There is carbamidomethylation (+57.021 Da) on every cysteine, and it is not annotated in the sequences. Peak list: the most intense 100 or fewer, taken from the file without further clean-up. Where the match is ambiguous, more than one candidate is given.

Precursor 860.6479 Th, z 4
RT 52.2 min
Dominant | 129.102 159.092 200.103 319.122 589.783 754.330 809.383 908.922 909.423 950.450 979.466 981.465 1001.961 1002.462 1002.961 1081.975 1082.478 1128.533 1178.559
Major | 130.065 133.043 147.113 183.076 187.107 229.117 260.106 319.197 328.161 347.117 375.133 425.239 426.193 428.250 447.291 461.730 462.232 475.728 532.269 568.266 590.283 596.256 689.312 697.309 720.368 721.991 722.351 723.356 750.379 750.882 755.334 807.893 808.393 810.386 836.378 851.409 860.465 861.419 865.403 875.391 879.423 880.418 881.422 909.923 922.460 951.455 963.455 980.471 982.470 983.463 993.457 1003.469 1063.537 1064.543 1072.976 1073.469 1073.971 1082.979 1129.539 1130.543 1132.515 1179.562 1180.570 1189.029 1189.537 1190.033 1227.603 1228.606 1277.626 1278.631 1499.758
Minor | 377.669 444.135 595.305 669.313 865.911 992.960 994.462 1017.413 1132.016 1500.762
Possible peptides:
1. AQQMHTGPVLDVCWSDDGSKVFTASCDKTAK (0.99)
Modified residues: only the fixed ones | Elemental formula: C145H227N41O50S3 | Calculated mass: 3438.5643 Da | Mass error: -0.5 ppm | Explained intensity: 85% | Protein match: mRNA export factor RAE1 (RAE1, P78406) | Protein positions: 81-111 | Organism: Homo sapiens | Precursor neutral mass: 3438.562 Da | Order taken from the database: A1-Q2, M4-H5, G18-K20, C26-D27, T29-A30
Assigned peaks: 1178.559: b11 | 908.922: y17^2 | 1002.462: y18^2 iso1 | 1128.533: y10 | 159.092: immonium W | 909.423: y17^2 iso1 | 950.450: b9 | 1081.975: y19^2 | 129.102: y1-H2O | 1001.961: y18^2 | 981.465: y9 | 754.330: b7 | 319.122: CW-CO internal | 589.783: b11^2 | 200.103: b2 | 1082.478: y19^2 iso1 | 1002.961: y18^2 iso2 | 809.383: y7 | 1082.979: y19^2 iso2 | 880.418: y8 | 447.291: y4 | 1129.539: y10 iso1 | 1277.626: b12 | 133.043: immonium C(cam) | 909.923: y17^2 iso2 | 1227.603: y11 | 951.455: b9 iso1 | 697.309: b6 | 1179.562: b11 iso1 | 319.197: y3 | 750.379: y14^2 | 475.728: b9^2 | 982.470: y9 iso1 | 183.076: b2-NH3 | 328.161: b3 | 426.193: b8^2 | 865.403: y16^2 | 807.893: y15^2 | 590.283: b11^2 iso1 | 347.117: CW internal | 808.393: y15^2 iso1 | 1063.537: b10 | 147.113: y1 | 596.256: b5 | 229.117: LD internal | 1073.469: y19-H2O^2 iso1 | 1228.606: y11 iso1 | 260.106: QM internal | 1130.543: y10 iso2 | 750.882: y14^2 iso1 | 881.422: y8 iso1 | 1190.033: y21^2 iso2 | 963.455: y9-H2O | 1180.570: b11 iso2 | 1278.631: b12 iso1 | 722.351: y6 | 1499.758: y14 | 755.334: b7 iso1 | 1064.543: b10 iso1 | 1189.537: y21^2 iso1 | 993.457: y18-H2O^2 iso1 | 1073.971: y19-H2O^2 iso2 | 723.356: y6 iso1 | 375.133: DVC internal | 922.460: a9 | 810.386: y7 iso1 | 425.239: PVLD internal | 1072.976: y19-H2O^2 | 1189.029: y21^2 | 1003.469: y18^2 iso3 | 532.269: b10^2 | 568.266: a5 | 377.669: b7^2 | 865.911: y16^2 iso1 | 669.313: a6 | 992.960: y18-H2O^2 | 1500.762: y14 iso1

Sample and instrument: Material from Homo sapiens was analysed. Experimental condition: clinical group: histologically normal; time: fetal; material: ovary; extract: basic reversed-phase peptide fractionation; method: basic reversed-phase fractionation, LTQ Orbitrap Elite; fraction: 23. Proteins were proteolysed with trypsin. The data were collected using HCD fragmentation.